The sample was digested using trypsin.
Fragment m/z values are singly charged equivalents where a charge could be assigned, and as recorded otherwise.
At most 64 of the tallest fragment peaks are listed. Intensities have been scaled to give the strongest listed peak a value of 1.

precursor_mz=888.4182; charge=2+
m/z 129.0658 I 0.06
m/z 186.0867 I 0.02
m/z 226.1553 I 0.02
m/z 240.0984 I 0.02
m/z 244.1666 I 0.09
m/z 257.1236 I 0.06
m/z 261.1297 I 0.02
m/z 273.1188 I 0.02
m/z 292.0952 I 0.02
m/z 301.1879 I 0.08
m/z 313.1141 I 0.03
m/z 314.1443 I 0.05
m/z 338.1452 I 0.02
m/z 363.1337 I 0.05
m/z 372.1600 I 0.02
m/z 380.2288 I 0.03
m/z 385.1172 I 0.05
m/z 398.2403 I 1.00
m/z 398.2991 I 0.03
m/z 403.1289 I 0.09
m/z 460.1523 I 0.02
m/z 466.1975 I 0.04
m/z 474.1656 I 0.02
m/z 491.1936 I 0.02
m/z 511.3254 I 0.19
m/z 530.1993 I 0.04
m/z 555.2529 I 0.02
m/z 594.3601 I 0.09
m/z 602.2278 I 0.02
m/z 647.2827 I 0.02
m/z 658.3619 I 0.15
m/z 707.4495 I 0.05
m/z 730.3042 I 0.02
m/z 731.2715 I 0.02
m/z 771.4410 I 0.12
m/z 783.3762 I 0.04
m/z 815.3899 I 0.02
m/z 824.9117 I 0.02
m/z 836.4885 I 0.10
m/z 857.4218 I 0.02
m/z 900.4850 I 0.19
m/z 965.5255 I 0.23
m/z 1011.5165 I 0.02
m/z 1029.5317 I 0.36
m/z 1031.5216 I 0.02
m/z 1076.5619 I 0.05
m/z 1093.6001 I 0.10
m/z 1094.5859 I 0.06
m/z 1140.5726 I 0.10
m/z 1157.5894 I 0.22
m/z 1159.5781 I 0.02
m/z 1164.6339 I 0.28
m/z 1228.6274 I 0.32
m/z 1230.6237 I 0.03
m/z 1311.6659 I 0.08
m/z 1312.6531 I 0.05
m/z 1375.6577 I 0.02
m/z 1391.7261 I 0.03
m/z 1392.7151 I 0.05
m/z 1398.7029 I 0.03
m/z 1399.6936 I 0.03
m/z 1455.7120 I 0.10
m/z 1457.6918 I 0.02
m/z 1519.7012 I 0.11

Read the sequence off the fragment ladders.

From precursor m/z 888.4182 and charge 2+, the neutral mass comes to 1774.822 Da.

y series, C-terminal residue first, counted from water plus a proton (19.018):
y2 244.1666: +225.1488 = perhaps K + P (order unknown)
y3 301.1879: +57.0213 = G
y4 398.2403: +97.0524 = P
y5 511.3254: +113.0851 = L/I
y6 658.3619: +147.0365 = M(+15.99)
y7 771.4410: +113.0791 = L/I
y8 900.4850: +129.0440 = E
y9 1029.5317: +129.0467 = E
y10 1157.5894: +128.0577 = Q
y11 1228.6274: +71.0380 = A
y12 1375.6577: +147.0303 = M(+15.99)
y14 1519.7012: +144.0435 = perhaps G + S (order unknown)
Subtract the last y ion from the whole peptide (MH+): 256.13 = a gap consistent with Q + Q

Reading the b ions from the N-terminus, with a proton (1.007) as the start:
b ion 129.0658: +128.0585 = perhaps Q, or A + G (order unknown)
b ion 257.1236: +128.0578 = Q
b ion 314.1443: +57.0207 = G

The complement of y 1375.6577 lies 87.03 from b 314.1443: S

So far the sequence reads [gap 128.0585]QGSM[Oxidation]AQEELM[Oxidation]LPG[gap 225.1488], with masses in place of the unread parts. L = Leu or Ile.

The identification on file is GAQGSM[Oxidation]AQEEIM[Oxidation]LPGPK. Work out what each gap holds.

Gap 128.0585 -> GA (128.059)
Gap 225.1488 -> PK (225.148)
Whole peptide: calculated 1774.823 Da, measured 1774.822.

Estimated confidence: 99%
Fragment assignments: 129.0658: b2, 186.0867: internal QG, 226.1553: y2-H2O, 240.0984: b3-NH3, 244.1666: y2, 257.1236: b3, 273.1188: internal QGS, 292.0952: internal GSM[Oxidation], 301.1879: y3, 314.1443: b4, 363.1337: internal GSM[Oxidation]A, 380.2288: y4-H2O, 398.2403: y4, 511.3254: y5, 530.1993: b6-H2O, 555.2529: b7-CH4SO, 594.3601: y6-CH4SO, 602.2278: b7-NH3, 658.3619: y6, 707.4495: y7-CH4SO, 771.4410: y7, 815.3899: y15-H2O(2+), 836.4885: y8-CH4SO, 900.4850: y8, 965.5255: y9-CH4SO, 1011.5165: y9-H2O, 1029.5317: y9, 1140.5726: y10-NH3, 1157.5894: y10, 1164.6339: y11-CH4SO, 1228.6274: y11, 1311.6659: y12-CH4SO, 1375.6577: y12, 1398.7029: y13-CH4SO, 1455.7120: y14-CH4SO, 1519.7012: y14